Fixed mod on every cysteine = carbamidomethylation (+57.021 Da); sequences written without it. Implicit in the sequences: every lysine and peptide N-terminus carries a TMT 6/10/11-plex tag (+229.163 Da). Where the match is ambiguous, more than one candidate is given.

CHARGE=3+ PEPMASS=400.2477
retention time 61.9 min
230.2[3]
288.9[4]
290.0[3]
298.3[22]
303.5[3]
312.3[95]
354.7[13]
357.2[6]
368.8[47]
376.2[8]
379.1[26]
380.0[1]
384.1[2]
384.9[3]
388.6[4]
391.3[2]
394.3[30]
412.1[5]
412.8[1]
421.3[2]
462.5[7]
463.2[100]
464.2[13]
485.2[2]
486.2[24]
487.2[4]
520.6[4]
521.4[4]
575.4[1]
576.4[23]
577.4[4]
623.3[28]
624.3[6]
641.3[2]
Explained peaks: b4++ = 312.3, y4++ = 357.2, b5++ = 368.8, y1 = 376.2, p-H2O+++ = 394.3, y2 = 463.2, y2 iso1 = 464.2, b3 = 486.2, b3 iso1 = 487.2, y3 = 576.4, y3 iso1 = 577.4, b4 = 623.3, b4 iso1 = 624.3
Proposed sequence: AGQHISK
Certainty: firm, 99%
Not ruled out: none found
Mods: only the fixed ones | Elemental formula: C47[13C]8H93N13[15N]2O14 | Calculated mass: 1197.7236 Da | Mass error: -1.9 ppm | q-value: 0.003 | Source protein: Filamin B (Flnb, A0A0G2JXT8) | Residues: 334-340 | Protein's organism: Rattus norvegicus | Cleavage: one end was not made by the enzyme | Order not shown by the fragments: A1-Q3

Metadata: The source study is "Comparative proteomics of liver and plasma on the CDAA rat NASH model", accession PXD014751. Sample from Rattus norvegicus. Sample details: strain: Han Wistar (RjHan:WI); time: 12 weeks on diet; diet: CDAA and CSAA animals mixed in one TMT plex. Digestion: trypsin. Fragment spectra were generated by CID and measured on Orbitrap Fusion Lumos. Expect fragment mass errors of up to 0.5 m/z.